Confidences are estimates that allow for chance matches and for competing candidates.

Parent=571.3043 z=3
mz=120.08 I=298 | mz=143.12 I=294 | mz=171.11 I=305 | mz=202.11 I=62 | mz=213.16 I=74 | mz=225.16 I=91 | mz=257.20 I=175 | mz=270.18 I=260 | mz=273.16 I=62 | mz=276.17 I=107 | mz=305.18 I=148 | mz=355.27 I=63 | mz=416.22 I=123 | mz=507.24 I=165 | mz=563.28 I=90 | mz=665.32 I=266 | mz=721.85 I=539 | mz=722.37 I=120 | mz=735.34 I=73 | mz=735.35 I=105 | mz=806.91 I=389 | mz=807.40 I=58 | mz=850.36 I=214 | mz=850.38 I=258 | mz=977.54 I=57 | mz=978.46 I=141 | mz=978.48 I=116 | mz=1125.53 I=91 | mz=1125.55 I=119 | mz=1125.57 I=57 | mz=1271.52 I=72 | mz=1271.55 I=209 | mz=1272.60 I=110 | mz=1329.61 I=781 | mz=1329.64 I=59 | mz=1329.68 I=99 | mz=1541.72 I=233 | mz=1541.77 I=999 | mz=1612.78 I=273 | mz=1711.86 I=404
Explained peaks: [(1541.77, "y14"), (721.85, "y13²⁺"), (806.91, "y15²⁺"), (171.11, "b2"), (120.08, "imm(F)"), (143.12, "a2"), (665.32, "y12²⁺"), (270.18, "b3"), (850.38, "y8"), (507.24, "y5"), (305.18, "y3"), (1125.55, "y10"), (978.48, "y9"), (1272.60, "y11"), (735.35, "y7"), (563.28, "y10²⁺"), (213.16, "VI internal"), (1329.64, "y12"), (977.54, "b9")]
Assignment: VAVIGFFKDVESDSAK, 99%
Modified residues: none
Formula: C78H122N18O25
Theoretical neutral mass: 1710.8829 Da
Error: +4.8 ppm
Explained intensity: 57%
Cleavages seen: 11 of 15
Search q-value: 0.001
Order taken from the database: V10-E11, S12-D13, S14-K16

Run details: Origin (species): Homo sapiens. Protease: none. The instrument was TripleTOF 5600.